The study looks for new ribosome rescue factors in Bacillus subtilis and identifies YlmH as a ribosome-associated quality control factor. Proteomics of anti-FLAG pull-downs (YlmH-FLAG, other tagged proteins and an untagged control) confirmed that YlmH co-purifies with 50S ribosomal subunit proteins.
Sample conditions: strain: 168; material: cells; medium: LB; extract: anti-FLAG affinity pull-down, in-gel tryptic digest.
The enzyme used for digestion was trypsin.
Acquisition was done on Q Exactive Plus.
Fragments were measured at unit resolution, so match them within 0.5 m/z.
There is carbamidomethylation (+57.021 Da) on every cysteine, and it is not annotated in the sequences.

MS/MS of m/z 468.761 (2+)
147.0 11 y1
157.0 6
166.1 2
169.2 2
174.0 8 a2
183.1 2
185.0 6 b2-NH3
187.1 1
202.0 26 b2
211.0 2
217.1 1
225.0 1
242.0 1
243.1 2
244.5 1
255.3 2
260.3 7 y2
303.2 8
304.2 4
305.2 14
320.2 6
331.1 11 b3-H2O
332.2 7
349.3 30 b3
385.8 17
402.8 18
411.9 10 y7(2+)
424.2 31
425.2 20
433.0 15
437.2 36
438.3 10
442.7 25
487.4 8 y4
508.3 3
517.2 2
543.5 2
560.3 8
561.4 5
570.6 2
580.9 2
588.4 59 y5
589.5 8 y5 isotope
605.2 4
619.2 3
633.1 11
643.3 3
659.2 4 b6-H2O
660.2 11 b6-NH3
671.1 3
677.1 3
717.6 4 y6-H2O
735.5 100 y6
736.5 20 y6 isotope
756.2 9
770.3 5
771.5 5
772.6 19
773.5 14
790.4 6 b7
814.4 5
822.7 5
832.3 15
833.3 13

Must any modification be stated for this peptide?
No.

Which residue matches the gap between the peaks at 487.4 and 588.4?
Gap of 101.0 observed, consistent with residue mass 101.0 for threonine (T).

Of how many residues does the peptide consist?
Length: 8 residues.

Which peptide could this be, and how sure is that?
NSFTNLIK (0.99)

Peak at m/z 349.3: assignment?
The ion b3 accounts for m/z 349.3: the first 3 residues (NSF), charge 1+.

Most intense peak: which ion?
For m/z 735.5, the assignment is y6: the last 6 residues (FTNLIK), charge 1+.

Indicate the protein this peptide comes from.
DNA methyltransferase A (dnmA, O31504), residues 191 to 198.